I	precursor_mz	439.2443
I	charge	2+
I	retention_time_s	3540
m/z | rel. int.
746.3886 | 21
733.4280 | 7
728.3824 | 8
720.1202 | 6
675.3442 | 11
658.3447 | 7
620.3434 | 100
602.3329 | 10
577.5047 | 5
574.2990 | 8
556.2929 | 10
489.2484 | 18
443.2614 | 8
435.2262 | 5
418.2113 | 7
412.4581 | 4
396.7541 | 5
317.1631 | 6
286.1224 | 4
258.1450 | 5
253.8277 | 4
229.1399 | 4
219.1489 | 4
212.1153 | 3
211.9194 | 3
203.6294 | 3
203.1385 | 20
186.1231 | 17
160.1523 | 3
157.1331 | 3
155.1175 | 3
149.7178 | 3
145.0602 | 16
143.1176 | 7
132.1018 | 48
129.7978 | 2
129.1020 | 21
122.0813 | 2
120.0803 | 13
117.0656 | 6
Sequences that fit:
1. SGIGKMTAL (0.99)
Mods: none | Formula: C37H68N10O12S | Calculated monoisotopic mass: 876.4739 Da | Explained intensity: 71% | Backbone bonds with an ion: 6 of 8 | Species: Homo sapiens | Order not shown by the fragments: S1-G2, G4-K5
Marked peaks:
- 117.0656: a2
- 132.1018: y1
- 145.0602: b2
- 186.1231: internal-GK
- 203.1385: y2
- 258.1450: b3
- 317.1631: internal-GKM
- 418.2113: internal-GKMT
- 435.2262: y4
- 443.2614: b5
- 556.2929: b6-H2O
- 574.2990: b6
- 602.3329: y6-H2O
- 620.3434: y6
- 675.3442: b7
- 728.3824: b8-H2O
- 733.4280: y7
- 746.3886: b8

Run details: The sample was prepared from Homo sapiens. Experimental condition: strain: CD4.221 HLA-C*03:03 transfectant; material: B cell line cells; treatment: HIV-1 NL4-3 infection; extract: HLA class I-bound peptides (W6/32 immunoprecipitation). The samples were not digested with a protease. What were the spectra measured on? Orbitrap Fusion Lumos.